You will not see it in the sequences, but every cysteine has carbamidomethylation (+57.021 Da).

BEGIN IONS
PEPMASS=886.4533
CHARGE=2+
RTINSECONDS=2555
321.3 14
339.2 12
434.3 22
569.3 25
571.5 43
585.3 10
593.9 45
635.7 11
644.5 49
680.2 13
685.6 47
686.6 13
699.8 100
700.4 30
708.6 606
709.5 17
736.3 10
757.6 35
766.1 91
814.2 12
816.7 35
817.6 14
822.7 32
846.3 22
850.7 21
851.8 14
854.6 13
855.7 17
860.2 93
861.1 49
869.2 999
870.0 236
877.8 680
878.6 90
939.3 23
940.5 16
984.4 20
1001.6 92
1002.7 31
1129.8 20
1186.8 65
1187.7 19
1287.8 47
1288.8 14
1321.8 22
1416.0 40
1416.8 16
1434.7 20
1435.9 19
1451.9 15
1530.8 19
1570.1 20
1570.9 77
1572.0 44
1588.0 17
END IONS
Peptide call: QIDGATGQNAMNHIK(+8.01)R(+10.01)
Estimated probability: 99%
Modifications: a heavy SILAC label on K15 and a heavy SILAC label on R16
Calculated mass: 1770.8914 Da
Error: +0.4 ppm
Intensity explained: 55%
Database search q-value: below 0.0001
Observed mass: 1770.892 Da
Ion assignments:
y3 434.3
b6-NH3 569.3
y4 571.5
y10 2+ 593.9
y11 2+ 644.5
y5 685.6
y5 isotope 686.6
y13-H2O 2+ 699.8
y13 2+ 708.6
y14 2+ 766.1
y6 816.7
y6 isotope 817.6
y15 2+ 822.7
precursor-H2O 2+ 877.8
y8 1001.6
y8 isotope 1002.7
y10 1186.8
y10 isotope 1187.7
y11 1287.8
y11 isotope 1288.8
b13-NH3 1321.8
y13 1416.0
y13 isotope 1416.8
b14-NH3 1434.7
b14-NH3 isotope 1435.9
b15-NH3 1570.9
b15-NH3 isotope 1572.0

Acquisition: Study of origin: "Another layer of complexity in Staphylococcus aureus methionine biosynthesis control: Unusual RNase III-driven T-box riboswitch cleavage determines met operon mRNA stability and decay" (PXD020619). Sample source (organism): Staphylococcus aureus subsp. aureus str. Newman. Proteolysis was carried out with trypsin. The fragments were produced by CID. Fragments were measured at unit resolution, so match them within 0.5 m/z.